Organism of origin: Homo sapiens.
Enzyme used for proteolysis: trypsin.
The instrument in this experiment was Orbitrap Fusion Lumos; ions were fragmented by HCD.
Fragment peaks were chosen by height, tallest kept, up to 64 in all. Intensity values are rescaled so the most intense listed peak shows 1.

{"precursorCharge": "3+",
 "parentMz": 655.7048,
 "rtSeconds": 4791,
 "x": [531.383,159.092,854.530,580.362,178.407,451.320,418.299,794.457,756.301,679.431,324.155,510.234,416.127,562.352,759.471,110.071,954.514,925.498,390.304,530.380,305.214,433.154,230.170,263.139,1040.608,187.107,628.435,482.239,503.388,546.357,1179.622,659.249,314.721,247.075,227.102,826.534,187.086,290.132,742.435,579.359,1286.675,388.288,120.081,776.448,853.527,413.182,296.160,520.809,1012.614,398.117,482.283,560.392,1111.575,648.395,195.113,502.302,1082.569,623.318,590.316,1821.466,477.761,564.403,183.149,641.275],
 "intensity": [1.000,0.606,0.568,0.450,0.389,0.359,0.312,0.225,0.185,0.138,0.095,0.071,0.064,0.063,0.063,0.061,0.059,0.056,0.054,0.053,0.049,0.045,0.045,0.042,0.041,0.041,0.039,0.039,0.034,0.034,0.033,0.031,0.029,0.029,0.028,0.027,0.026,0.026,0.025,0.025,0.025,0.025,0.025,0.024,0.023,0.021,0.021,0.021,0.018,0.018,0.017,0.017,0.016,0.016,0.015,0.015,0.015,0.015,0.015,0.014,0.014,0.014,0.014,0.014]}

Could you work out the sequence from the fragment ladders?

Precursor (3+) at m/z 655.7048: neutral mass 1964.093 Da.

y series read C-terminus first; origin at water plus a proton (19.018):
y1 451.320: +432.302 = K(+304.21)
y2 580.362: +129.042 = E
y3 679.431: +99.069 = V
y4 794.457: +115.026 = D
y5 925.498: +131.041 = M
y6 1111.575: +186.077 = W
MH+ minus the last y ion: 853.52 = a gap, not read here

b series read N-terminus first; origin at a proton (1.007):
b1 418.299: +417.292 = L/I with the terminal +304.21
b2 531.383: +113.084 = L/I
b3 628.435: +97.052 = P
b5 854.530: +226.095 = perhaps E + P (order unknown)
b6 1040.608: +186.078 = W
b8 1286.675: +246.067 = perhaps D + M (order unknown)
From the end of the b ladder to the whole peptide (MH+, less water): 660.41 = a gap, not read here

These singly charged ions give only part of the sequence: [+304.2071]-LLP[226.095 Da]WMDVEK[+304.2071]. L stands for leucine or isoleucine, which have the same mass.

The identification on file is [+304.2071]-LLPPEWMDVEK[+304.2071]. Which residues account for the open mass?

226.095 = PE (calculated 226.095)
Total: 1964.094 Da calculated, 1964.093 Da from the precursor.

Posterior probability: 0.99
Peak annotations:
Imm-W 159.092
internal-PP 195.113
internal-PE 227.102
internal-MD 247.075
tag ion 305.214
internal-PPE 324.155
a1+ 390.304
internal-PEW 413.182
b1+ 418.299
internal-WMD 433.154
y1+ 451.320
a2+ 503.388
internal-PPEW 510.234
b2+ 531.383
y2-H2O+ 562.352
y2+ 580.362
b3+ 628.435
internal-PPEWM 641.275
internal-PEWMD 659.249
y3+ 679.431
internal-PPEWMD 756.301
y4-H2O+ 776.448
y4+ 794.457
a5+ 826.534
b5+ 854.530
y5+ 925.498
a6+ 1012.614
b6+ 1040.608
y6+ 1111.575
b8+ 1286.675